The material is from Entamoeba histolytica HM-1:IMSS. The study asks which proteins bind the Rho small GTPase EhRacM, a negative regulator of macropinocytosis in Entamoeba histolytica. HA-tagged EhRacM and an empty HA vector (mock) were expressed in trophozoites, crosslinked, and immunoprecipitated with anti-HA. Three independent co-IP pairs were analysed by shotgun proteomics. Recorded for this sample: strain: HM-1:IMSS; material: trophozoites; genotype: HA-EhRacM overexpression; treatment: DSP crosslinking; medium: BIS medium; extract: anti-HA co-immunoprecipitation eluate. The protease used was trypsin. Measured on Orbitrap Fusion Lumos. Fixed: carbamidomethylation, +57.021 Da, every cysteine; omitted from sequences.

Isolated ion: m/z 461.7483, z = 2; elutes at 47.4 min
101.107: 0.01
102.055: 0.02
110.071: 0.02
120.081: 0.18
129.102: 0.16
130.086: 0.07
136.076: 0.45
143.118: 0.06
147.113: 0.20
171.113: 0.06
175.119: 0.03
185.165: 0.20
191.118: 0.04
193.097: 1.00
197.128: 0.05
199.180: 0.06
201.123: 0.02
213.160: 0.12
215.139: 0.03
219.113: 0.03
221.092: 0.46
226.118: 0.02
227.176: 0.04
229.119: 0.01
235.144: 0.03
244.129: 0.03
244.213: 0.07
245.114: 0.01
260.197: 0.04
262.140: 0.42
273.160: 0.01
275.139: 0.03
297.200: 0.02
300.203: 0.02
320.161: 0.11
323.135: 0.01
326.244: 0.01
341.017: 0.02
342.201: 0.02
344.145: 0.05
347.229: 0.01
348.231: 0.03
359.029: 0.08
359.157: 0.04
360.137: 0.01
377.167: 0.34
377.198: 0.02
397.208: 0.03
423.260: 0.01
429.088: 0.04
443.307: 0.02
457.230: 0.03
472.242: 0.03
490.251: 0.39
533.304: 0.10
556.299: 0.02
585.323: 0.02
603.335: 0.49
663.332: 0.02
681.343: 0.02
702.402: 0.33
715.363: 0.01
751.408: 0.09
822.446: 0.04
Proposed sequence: GYVIIDDK - high, 99%
Elemental formula: C42H67N9O14 | Calculated monoisotopic mass: 921.4807 Da | Explained intensity: 79% | Backbone bonds with an ion: 6 of 7 | Order not shown by the fragments: G1-Y2
Annotated peaks:
- a(2)+, 193.10
- y(5)+, 603.34
- b(2)+, 221.09
- immonium Y, 136.08
- y(2)+, 262.14
- y(4)+, 490.25
- y(3)+, 377.17
- y(6)+, 702.40
- int VI-CO, 185.17
- y(1)+, 147.11
- y(1)-H2O+, 129.10
- int VI, 213.16
- b(3)+, 320.16
- y(1)-NH3+, 130.09
- int II-CO, 199.18
- int IDD, 344.15
- y(3)-H2O+, 359.16
- int II, 227.18
- y(2)-H2O+, 244.13
- int IIDD, 457.23
- y(4)-H2O+, 472.24
- y(5)-H2O+, 585.32
- int ID-CO, 201.12
- int IID, 342.20
- int VII, 326.24
- immonium K, 101.11
- y(3)-NH3+, 360.14
- int ID, 229.12
- y(2)-NH3+, 245.11